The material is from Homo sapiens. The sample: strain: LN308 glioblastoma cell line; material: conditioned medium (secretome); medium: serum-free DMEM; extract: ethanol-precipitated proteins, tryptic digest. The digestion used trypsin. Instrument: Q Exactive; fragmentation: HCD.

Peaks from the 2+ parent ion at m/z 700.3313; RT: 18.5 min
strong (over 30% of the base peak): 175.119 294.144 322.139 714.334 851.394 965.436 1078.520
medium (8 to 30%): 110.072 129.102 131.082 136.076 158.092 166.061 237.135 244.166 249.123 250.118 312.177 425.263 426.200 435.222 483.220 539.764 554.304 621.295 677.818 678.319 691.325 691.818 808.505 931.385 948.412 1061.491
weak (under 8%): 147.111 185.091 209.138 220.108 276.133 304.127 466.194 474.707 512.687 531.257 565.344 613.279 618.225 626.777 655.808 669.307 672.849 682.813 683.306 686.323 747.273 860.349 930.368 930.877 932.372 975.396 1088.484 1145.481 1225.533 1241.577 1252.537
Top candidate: (+57.02)-TYLNHC(+57.02)ELHR
ID confidence: more likely than not
Measured neutral mass: 1398.648 Da
Interpreted peaks: 110.072 [Imm-H]; 131.082 [a1]; 136.076 [Imm-Y]; 158.092 [y1-NH3]; 175.119 [y1]; 294.144 [a2]; 304.127 [b2-H2O]; 312.177 [y2]; 322.139 [b2]; 425.263 [y3]; 426.200 [y6^2]; 435.222 [b3]; 474.707 [y7-NH3^2]; 483.220 [y7^2]; 531.257 [b4-H2O]; 539.764 [y8^2]; 554.304 [y4]; 613.279 [b9^2]; 621.295 [y9^2]; 686.323 [b5]; 691.325 [precursor-H2O^2]; 691.818 [precursor-NH3^2]; 714.334 [y5]; 851.394 [y6]; 948.412 [y7-NH3]; 965.436 [y7]; 975.396 [b7]; 1061.491 [y8-NH3]; 1078.520 [y8]; 1088.484 [b8]; 1225.533 [b9]; 1241.577 [y9]